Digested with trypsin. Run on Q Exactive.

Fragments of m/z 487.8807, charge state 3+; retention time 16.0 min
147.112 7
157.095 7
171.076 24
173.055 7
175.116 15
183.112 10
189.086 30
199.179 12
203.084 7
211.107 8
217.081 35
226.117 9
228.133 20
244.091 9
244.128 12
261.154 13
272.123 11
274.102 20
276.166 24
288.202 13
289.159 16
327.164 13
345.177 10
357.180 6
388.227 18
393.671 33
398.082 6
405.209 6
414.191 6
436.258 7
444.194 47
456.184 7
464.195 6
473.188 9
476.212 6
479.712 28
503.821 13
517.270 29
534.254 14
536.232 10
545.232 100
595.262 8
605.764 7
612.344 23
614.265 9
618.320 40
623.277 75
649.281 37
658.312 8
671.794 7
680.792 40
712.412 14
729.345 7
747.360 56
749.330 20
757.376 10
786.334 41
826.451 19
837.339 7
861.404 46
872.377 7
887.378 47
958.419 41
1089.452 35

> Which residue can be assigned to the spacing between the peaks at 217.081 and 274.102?
gap=57.021; residue=glycine (G); residue mass=57.021

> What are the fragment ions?
  157.095 internal-GV
  173.055 internal-DG
  175.116 y1
  189.086 a2
  203.084 internal-MA
  217.081 b2
  272.123 internal-DGV
  274.102 b3
  276.166 y2
  393.671 y6++
  405.209 y3
  444.194 y7++
  479.712 y8++
  534.254 y4
  536.232 y9-H2O++
  545.232 y9++
  614.265 y11-H2O++
  623.277 y11++
  649.281 y5
  671.794 y12-H2O++
  680.792 y12++
  786.334 y6
  887.378 y7
  958.419 y8
  1089.452 y9

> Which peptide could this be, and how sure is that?
TDGVMATHDEETR
Estimated probability: 0.99

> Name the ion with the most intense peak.
m/z 545.232 represents y9++, namely the last 9 residues (MATHDEETR), charge 2+.

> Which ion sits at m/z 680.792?
Identity of m/z 680.792: y12++ - the last 12 residues (DGVMATHDEETR), charge 2+.